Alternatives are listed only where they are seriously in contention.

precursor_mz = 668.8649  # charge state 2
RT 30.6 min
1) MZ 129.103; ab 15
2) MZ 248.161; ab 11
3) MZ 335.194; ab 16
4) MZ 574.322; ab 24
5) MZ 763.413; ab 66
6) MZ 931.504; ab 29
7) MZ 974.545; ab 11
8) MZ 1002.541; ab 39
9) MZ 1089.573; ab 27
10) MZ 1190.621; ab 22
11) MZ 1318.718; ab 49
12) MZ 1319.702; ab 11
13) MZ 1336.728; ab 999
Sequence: RTITYQPAASTK [90%]
Theoretical neutral mass: 1335.7147 Da | Matched intensity: 95% | Bonds covered: 5 of 11 | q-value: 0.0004 | Source protein: Serine/threonine-protein kinase PLK2 (PLK2, Q9NYY3) | Species: Homo sapiens
Annotated peaks: 248.16 = y2, 335.19 = y3, 574.32 = y6, 763.41 = b6, 931.50 = b8, 1002.54 = b9, 1089.57 = b10, 1190.62 = b11, 129.10 = y1-H2O, 974.55 = a9, 1336.73 = precursor

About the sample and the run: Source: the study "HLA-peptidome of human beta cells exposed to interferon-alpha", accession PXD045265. Material from Homo sapiens was analysed. Immunopeptidomics of the human ECN90 beta-cell line, resting or exposed to interferon-alpha, to see how the cytokine changes the HLA class I peptide repertoire. Only interferon-alpha-treated runs are present in this subset, with biological replicates split into odd and even HPLC fractions. Conditions of this sample: strain: ECN90 beta-cell line; material: pancreatic beta cells; treatment: interferon-alpha; fraction: even HPLC fractions pool. The samples were not digested with a protease. Acquired on Q Exactive HF.